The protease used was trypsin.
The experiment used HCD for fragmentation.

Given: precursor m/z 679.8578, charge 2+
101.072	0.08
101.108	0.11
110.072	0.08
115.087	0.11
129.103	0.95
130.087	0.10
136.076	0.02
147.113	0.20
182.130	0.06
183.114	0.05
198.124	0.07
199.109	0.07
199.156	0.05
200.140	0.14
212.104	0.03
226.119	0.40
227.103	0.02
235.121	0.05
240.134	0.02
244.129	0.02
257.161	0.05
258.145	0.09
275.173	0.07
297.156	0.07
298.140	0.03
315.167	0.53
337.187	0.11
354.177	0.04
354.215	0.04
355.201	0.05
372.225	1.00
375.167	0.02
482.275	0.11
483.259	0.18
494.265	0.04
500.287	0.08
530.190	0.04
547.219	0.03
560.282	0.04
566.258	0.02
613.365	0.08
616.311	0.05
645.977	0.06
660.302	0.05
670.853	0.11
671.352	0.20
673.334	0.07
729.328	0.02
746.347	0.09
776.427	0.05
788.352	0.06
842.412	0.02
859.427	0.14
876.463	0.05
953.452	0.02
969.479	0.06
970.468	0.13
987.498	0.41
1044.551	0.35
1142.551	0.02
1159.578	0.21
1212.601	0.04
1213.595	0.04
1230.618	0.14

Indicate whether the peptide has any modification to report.
Yes (deamidation on N3).

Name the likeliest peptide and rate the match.
KAN[+0.9840]GPNYIQPQK (very strong)

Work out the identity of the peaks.
mz,ion
147.113,y1 +K
275.173,y2 +Q
372.225,y3 +P
500.287,y4 +Q
613.365,y5 +I
776.427,y6 +Y
494.265,y8++ +PN
1044.551,y9 +G
1159.578,y10 +N[+0.9840]
1230.618,y11 +A
200.140,b2 +KA
315.167,b3 +N[+0.9840]
746.347,b7
859.427,b8 +I
987.498,b9 +Q
1212.601,b11 +PQ
129.103,y1-H2O
130.087,y1-NH3
257.161,y2-H2O
258.145,y2-NH3
354.215,y3-H2O
355.201,y3-NH3
482.275,y4-H2O
483.259,y4-NH3
1142.551,y10-NH3
1213.595,y11-NH3
182.130,b2-H2O
183.114,b2-NH3
297.156,b3-H2O
298.140,b3-NH3
354.177,b4-H2O
566.258,b6-NH3
729.328,b7-NH3
842.412,b8-NH3
969.479,b9-H2O
970.468,b9-NH3
101.108,a1
670.853,prec-H2O++
671.352,prec-NH3++
198.124,int QP-CO
212.104,int PN
226.119,int QP
375.167,int PNY
616.311,int PNYIQ
101.072,Q immonium
136.076,Y immonium

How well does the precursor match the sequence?
The mass error is +1.5 ppm, as the calculated m/z is 679.8568.

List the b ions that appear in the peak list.
b2, b3, b7, b8, b9 and b11.

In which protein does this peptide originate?
Nucleolar protein 8 (NOL8, Q76FK4), residues 635 to 646.

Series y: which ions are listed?
y1, y2, y3, y4, y5, y6, y8, y9, y10 and y11.